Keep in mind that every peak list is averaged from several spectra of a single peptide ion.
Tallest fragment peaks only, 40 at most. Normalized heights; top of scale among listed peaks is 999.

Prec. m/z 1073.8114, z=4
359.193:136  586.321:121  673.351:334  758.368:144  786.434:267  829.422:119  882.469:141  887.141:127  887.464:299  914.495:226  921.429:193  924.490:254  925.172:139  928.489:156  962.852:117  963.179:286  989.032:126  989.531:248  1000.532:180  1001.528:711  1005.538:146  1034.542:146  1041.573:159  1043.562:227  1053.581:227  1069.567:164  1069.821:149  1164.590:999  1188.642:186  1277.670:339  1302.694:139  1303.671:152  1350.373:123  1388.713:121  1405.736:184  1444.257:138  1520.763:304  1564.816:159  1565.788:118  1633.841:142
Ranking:
1. HFTLKSDVLFN[Deamidated]FNKATLKPEGQAALDQLYSQLSNLDPK (confidence 0.50)
2. HFTLKSDVLFNFN[Deamidated]KATLKPEGQAALDQLYSQLSNLDPK (confidence 0.50)
Too few site-determining ions to place the modification firmly.
Protein: Outer membrane protein A (ompA, P0A910); Position in protein: 214-251
Explained peaks, assuming the first: [(359.193, "y3"), (586.321, "y5"), (673.351, "y6"), (786.434, "y7"), (829.422, "b7"), (882.469, "b15^2"), (887.141, "b24^3"), (887.464, "b24^3+i"), (914.495, "y8"), (928.489, "b8"), (963.179, "b26^3"), (989.531, "b17^2"), (1001.528, "y9"), (1041.573, "b9"), (1043.562, "b28^3"), (1053.581, "b18^2"), (1069.567, "p-NH3^4"), (1069.821, "p-NH3^4+i"), (1164.590, "y10"), (1188.642, "b10"), (1277.670, "y11"), (1303.671, "b11"), (1350.373, "b36^3"), (1388.713, "y12-NH3"), (1405.736, "y12"), (1444.257, "b26^2"), (1520.763, "y13"), (1633.841, "y14")]

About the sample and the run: Taxonomy: Escherichia coli. These are HCD spectra.